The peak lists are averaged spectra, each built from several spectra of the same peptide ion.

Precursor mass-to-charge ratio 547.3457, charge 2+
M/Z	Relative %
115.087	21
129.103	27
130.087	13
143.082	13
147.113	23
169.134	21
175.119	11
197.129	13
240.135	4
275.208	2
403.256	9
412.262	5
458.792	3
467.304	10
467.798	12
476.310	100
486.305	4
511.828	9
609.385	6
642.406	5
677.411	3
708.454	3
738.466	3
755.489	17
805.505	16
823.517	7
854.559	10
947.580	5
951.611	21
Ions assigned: 147.11 -> y1; 275.21 -> y2; 486.31 -> y4; 642.41 -> y5; 755.49 -> y6; 854.56 -> y7; 951.61 -> y8; 476.31 -> y8^2; 511.83 -> y9^2; 143.08 -> b2; 240.14 -> b3; 947.58 -> b9; 129.10 -> y1-H2O; 130.09 -> y1-NH3; 738.47 -> y6-NH3; 467.80 -> y8-NH3^2; 115.09 -> a2; 169.13 -> int. PV-CO; 197.13 -> int. PV; 677.41 -> int. PVIRPN
Peptide: AAPVIRPNKK - 99%
Modified residues: none
Formula: C49H88N16O12
Monoisotopic mass: 1092.6768 Da
Intensity explained: 83%
Cleavages seen: 8 of 9

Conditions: The origin of the sample is Escherichia coli. Fragmentation method: HCD.